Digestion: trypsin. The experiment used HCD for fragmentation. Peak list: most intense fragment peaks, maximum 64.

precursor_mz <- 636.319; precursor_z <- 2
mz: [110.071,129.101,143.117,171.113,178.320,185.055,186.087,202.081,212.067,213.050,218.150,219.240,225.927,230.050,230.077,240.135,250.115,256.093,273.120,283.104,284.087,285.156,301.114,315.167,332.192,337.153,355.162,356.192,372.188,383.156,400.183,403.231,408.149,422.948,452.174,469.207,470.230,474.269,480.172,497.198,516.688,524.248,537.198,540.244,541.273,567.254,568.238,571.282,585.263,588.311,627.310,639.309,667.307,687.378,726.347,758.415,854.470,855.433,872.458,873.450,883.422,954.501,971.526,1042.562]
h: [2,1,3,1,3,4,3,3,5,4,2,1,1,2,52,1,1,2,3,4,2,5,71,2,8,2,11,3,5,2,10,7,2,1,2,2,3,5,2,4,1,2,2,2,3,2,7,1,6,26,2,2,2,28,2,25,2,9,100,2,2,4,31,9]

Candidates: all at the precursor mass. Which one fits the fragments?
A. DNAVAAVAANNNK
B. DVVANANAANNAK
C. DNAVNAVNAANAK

(C)

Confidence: secure
Marked peaks: 218.150 [y2+], 332.192 [y3+], 403.231 [y4+], 474.269 [y5+], 588.311 [y6+], 687.378 [y7+], 758.415 [y8+], 872.458 [y9+], 971.526 [y10+], 1042.562 [y11+], 230.077 [b2+], 301.114 [b3+], 400.183 [b4+], 585.263 [b6+], 129.101 [y1-H2O+], 315.167 [y3-NH3+], 571.282 [y6-NH3+], 855.433 [y9-NH3+], 954.501 [y10-NH3+], 212.067 [b2-H2O+], 213.050 [b2-NH3+], 283.104 [b3-H2O+], 284.087 [b3-NH3+], 383.156 [b4-NH3+], 497.198 [b5-NH3+], 567.254 [b6-H2O+], 568.238 [b6-NH3+], 667.307 [b7-NH3+], 202.081 [a2+], 273.120 [a3+], 372.188 [a4+], 627.310 [p-H2O++], 143.117 [internal AV-CO], 171.113 [internal AV], 186.087 [internal NA], 285.156 [internal NAV], 356.192 [internal AVNA]